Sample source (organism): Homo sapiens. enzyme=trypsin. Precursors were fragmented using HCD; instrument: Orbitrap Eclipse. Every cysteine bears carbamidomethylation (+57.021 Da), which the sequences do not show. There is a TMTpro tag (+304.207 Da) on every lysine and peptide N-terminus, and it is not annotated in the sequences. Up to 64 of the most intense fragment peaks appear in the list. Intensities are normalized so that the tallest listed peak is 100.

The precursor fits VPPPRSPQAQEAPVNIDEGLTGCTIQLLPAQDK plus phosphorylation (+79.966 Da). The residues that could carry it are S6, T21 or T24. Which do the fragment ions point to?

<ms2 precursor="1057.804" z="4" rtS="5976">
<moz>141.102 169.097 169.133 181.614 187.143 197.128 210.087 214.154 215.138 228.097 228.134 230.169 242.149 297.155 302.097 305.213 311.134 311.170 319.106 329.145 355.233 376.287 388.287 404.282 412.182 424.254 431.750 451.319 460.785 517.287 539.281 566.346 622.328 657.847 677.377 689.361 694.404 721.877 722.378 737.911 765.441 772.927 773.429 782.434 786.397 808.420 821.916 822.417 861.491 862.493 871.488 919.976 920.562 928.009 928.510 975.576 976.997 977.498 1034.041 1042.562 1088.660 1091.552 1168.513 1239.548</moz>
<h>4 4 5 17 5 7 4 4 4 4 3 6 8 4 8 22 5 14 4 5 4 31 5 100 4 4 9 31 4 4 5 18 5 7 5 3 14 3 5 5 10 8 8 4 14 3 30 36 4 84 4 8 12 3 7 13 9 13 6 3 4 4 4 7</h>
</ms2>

S6 fits b11^2+ at 786.397, b12^2+ at 821.916 and b15^2+ at 976.997; the alternative, T21, fails to. The site that agrees with b11^2+ at 786.397, b12^2+ at 821.916 and b15^2+ at 976.997 is S6 and not T24. Site: S6. Peptide: VPPPRS(ph)PQAQEAPVNIDEGLTGCTIQLLPAQDK.

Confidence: high, 99%
Fragment annotation: internal AP-CO (141.102); internal AP (169.097); internal PV-CO (169.133); internal LT-CO (187.143); internal PV (197.128); internal IQ-CO (214.154); internal LT (215.138); internal NI (228.134); internal IQ (242.149); internal PQA (297.155); internal DEG (302.097); cleaved tag (305.213); internal AQE-H2O (311.134); internal PVN (311.170); internal TGC (319.106); internal AQE (329.145); internal IQL (355.233); a1 (376.287); b1 (404.282); internal PAQD (412.182); internal PVNI (424.254); y5^2+ (431.750); y1 (451.319); b6-H3PO4^2+ (460.785); internal PVNID (539.281); y2 (566.346); b8^2+ (622.328); b9^2+ (657.847); y3-NH3 (677.377); y3 (694.404); b10^2+ (721.877); b10^2+ isotope (722.378); y4 (765.441); b12-H3PO4^2+ (772.927); b12-H3PO4^2+ isotope (773.429); b11^2+ (786.397); b12^2+ (821.916); b12^2+ isotope (822.417); y5 (862.493); b14^2+ (919.976); b6-H3PO4 (920.562); b15-H3PO4^2+ (928.009); b15-H3PO4^2+ isotope (928.510); y6 (975.576); b15^2+ (976.997); b15^2+ isotope (977.498); y7 (1088.660)